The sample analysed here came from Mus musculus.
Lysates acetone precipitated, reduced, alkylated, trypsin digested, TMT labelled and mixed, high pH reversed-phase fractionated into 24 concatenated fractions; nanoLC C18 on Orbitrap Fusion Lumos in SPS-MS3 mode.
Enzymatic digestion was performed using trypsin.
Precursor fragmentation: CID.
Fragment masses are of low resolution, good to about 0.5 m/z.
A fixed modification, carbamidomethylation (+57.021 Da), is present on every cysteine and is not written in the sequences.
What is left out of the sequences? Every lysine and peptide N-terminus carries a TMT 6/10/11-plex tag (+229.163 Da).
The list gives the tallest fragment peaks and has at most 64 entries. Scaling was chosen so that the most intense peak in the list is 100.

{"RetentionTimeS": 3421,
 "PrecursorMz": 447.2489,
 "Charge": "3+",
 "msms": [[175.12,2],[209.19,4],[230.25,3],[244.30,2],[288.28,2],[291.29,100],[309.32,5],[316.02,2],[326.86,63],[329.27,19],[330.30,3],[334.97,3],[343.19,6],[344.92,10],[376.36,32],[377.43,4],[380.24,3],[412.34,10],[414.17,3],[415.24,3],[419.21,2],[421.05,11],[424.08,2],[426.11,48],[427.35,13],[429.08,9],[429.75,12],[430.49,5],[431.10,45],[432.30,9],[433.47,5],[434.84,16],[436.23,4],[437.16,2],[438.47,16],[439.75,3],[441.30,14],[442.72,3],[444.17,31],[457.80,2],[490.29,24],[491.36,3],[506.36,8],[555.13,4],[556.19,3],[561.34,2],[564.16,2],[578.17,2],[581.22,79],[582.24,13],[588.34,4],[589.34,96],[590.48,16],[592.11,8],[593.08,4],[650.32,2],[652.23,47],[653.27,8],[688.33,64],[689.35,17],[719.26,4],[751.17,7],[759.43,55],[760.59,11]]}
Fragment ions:
* 175.12 = y1+ +R
* 329.27 = y3+ +D[Dehydrated]G
* 444.17 = y4+ +D
* 581.22 = y5+ +H
* 291.29 = y5++
* 652.23 = y6+ +A
* 326.86 = y6++
* 376.36 = y7++ +V
* 490.29 = b2+ +FL
* 589.34 = b3+ +V
* 688.33 = b4+ +V
* 344.92 = b4++
* 759.43 = b5+ +A
* 380.24 = b5++
* 506.36 = b7++ +HD
* 561.34 = a3+
* 426.11 = y8++ or y4-H2O+
* 441.30 = parent-H2O+++
* 491.36 = b2+ M+1
* 582.24 = y5+ M+1
* 590.48 = b3+ M+1
* 653.27 = y6+ M+1
* 689.35 = b4+ M+1
* 760.59 = b5+ M+1
Match: FLVVAHDD[Dehydrated]GR
Chance of being right: 85%
Modifications: dehydration on D8; Molecular formula: C58[13C]4H95N16[15N]O16; Theoretical neutral mass: 1338.7247 Da; Mass error: +0.1 ppm; Cleavages seen: 7 of 9; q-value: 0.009; From protein: Fascin (Fscn1, Q61553); Observed mass: 1338.725 Da; Residues the ladder does not order: F1-L2, D8-G9